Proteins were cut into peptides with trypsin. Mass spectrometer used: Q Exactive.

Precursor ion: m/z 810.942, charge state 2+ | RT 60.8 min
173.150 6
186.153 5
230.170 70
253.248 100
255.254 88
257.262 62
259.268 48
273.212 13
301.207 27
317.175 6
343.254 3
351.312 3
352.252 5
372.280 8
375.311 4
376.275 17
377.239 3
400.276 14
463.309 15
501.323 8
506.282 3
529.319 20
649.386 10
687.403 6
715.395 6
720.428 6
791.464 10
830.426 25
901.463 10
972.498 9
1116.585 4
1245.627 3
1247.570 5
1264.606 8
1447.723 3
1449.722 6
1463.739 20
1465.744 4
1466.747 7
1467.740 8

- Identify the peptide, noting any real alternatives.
  [+229.1629]-AVEWDAAWSK[+229.1629]
Confidence: confident, 99%
Alternative assignments: none close

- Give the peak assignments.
  y1 at 376.275 | y2 at 463.309 | y3 at 649.386 | y4 at 720.428 | y5 at 791.464 | b1 at 301.207 | b2 at 400.276 | b3 at 529.319 | b4 at 715.395 | b5 at 830.426 | b6 at 901.463 | b7 at 972.498 | a1 at 273.212 | a2 at 372.280 | a3 at 501.323 | a4 at 687.403 | intact tag at 230.170

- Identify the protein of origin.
  Asparagine synthetase [glutamine-hydrolyzing] (KIW84_052709, A0A9D5ACB3, Pisum sativum), residues 528 to 537.

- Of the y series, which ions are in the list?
  y1, y2, y3, y4 and y5.